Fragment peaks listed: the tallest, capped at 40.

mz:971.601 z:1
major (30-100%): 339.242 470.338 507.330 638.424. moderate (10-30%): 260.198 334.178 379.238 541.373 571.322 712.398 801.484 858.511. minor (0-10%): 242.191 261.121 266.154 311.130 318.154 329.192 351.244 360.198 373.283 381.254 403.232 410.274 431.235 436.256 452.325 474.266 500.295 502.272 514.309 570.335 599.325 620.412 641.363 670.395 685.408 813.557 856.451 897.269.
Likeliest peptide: GLYPAPLKI
Assignment confidence: near certain
Not ruled out: none found
Formula: C48H78N10O11
Monoisotopic mass: 970.5852 Da
Matched intensity: 83%
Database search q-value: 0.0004
Species: Homo sapiens
Order not fixed by the main ion series: G1-L2, K8-I9
Annotation: y2-H2O (242.191), y2 (260.198), int YP (261.121), int PAP (266.154), b3 (334.178), int PLK (339.242), y3 (373.283), int PAPL (379.238), a4 (403.232), int APLK (410.274), b4 (431.235), y4-H2O (452.325), y4 (470.338), b5 (502.272), int PAPLK (507.330), y5 (541.373), a6 (571.322), b6 (599.325), y6 (638.424), b7 (712.398), y7 (801.484)

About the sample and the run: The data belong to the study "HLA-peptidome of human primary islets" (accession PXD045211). The sample was taken from Homo sapiens. The sample: material: pancreatic islets; clinical group: non-diabetic donor; treatment: none (untreated); extract: HLA class I-bound peptides (W6/32 immunoprecipitation). The analysis was done without digesting the sample with a protease. The peptides were measured on timsTOF SCP.